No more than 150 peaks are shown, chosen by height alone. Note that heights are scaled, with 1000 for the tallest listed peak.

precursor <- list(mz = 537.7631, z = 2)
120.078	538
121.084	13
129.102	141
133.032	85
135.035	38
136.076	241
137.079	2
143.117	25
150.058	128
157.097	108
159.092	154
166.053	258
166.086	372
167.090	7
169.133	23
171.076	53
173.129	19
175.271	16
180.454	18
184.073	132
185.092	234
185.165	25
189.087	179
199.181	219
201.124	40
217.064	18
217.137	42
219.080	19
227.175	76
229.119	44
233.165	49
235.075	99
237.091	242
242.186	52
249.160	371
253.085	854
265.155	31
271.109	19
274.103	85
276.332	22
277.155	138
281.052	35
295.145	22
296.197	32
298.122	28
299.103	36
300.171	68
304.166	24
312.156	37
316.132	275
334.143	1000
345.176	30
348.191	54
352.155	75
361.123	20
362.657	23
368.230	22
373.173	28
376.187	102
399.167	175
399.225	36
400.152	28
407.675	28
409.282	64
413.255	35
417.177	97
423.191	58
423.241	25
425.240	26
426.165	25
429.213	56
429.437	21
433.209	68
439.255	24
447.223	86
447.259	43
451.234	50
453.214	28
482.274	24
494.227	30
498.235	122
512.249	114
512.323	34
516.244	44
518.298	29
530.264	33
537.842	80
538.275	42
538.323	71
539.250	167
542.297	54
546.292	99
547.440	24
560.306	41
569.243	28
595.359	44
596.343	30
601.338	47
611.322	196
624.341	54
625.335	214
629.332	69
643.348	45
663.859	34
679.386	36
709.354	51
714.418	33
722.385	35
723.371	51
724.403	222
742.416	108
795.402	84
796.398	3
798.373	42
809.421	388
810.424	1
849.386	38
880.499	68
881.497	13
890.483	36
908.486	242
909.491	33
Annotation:
166.053	y1
253.085	y2
352.155	y3
423.191	y4
798.373	y7
277.155	b2
723.371	b6
189.087	y2-CH4SO
235.075	y2-H2O
334.143	y3-H2O
249.160	a2
376.187	int(LFD)
399.225	int(DIAV)
447.223	int(FDIA)
136.076	imm Y
137.079	imm Y M+1
Match: YLFDIAVSM(ox)
How sure: 99%
Mods: oxidation on M9; Formula: C50H75N9O15S; Calculated mass: 1073.5103 Da; Error: +1.2 ppm; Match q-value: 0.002; Protein match: Methylthioribulose-1-phosphate dehydratase (APIP, Q96GX9); Protein positions: 216-224; Residues whose order the peaks leave open: Y1-L2, F3-I5
Probably co-isolated: ILWETVPSM, 2+, precursor 538.28. Ions: y1 150.058, b2 227.175, y2 237.091, b3 413.255, y4 433.209, b4 542.297, b5 643.348, b6 742.416, y7 849.386

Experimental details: The biological source of the sample is Homo sapiens. Conditions of this sample: material: primary tumor tissue (colon); clinical group: colorectal adenocarcinoma; extract: HLA class I peptides (W6/32 immunoprecipitation). Was there a digestion step? No, the peptides were measured without protease treatment. Acquired on Orbitrap Ascend.